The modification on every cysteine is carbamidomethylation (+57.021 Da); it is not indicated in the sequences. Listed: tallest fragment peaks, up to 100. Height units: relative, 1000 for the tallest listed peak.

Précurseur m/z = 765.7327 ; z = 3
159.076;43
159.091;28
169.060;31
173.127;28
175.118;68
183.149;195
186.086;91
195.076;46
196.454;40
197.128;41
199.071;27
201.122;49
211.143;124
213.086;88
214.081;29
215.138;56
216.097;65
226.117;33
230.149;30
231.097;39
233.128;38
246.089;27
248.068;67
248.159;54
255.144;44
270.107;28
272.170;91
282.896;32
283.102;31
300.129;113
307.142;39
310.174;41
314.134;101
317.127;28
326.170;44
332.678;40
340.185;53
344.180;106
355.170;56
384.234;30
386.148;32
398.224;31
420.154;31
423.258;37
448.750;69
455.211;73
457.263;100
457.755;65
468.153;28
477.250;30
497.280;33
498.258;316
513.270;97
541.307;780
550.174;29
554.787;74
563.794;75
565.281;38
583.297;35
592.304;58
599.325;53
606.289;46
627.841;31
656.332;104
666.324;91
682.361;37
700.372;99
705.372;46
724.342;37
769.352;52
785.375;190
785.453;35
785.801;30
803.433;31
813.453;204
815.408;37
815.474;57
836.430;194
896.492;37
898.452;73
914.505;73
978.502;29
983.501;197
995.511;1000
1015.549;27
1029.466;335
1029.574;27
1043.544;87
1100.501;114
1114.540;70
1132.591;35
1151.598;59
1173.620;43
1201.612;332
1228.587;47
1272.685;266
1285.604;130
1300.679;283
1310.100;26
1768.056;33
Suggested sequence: RVQNTTLTETGVPLEDPATPR (99%)
Mods: none
Elemental formula: C97H163N29O35
Mass error: -4.5 ppm
Cleavages seen: 15 of 20
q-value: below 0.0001
From protein: DIS3-like exonuclease 2 (dis3l2, A0A671VHZ4)
Organism: Sparus aurata
Peak labels:
175.118 y1
272.170 y2
541.307 y5
656.332 y6
785.375 y7
898.452 y8
995.511 y9
498.258 y9 2+
1151.598 y11
384.234 b3
599.325 b5
700.372 b6
813.453 b7
914.505 b8
457.755 b8 2+
1043.544 b9
1201.612 b11
1300.679 b12
255.144 y2-NH3
682.361 b6-H2O
398.224 b7-H2O 2+
896.492 b8-H2O
448.750 b8-H2O 2+
513.270 b9-H2O 2+
563.794 b10-H2O 2+
592.304 b11-H2O 2+
1015.549 a9
1173.620 a11
1272.685 a12
159.076 TG internal
183.149 PL-CO internal
197.128 VP internal
211.143 PL internal
213.086 DP internal
215.138 TL internal
216.097 NT internal
231.097 TE internal
326.170 LTE-H2O internal
340.185 PLE internal
344.180 LTE internal
455.211 PLED internal

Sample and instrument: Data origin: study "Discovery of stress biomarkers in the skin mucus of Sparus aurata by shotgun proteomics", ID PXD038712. Origin (species): Sparus aurata. Recorded for this sample: material: skin mucus; treatment: hypoxia. The peptides result from digestion with trypsin. The mass spectrometer used for acquisition was Q Exactive.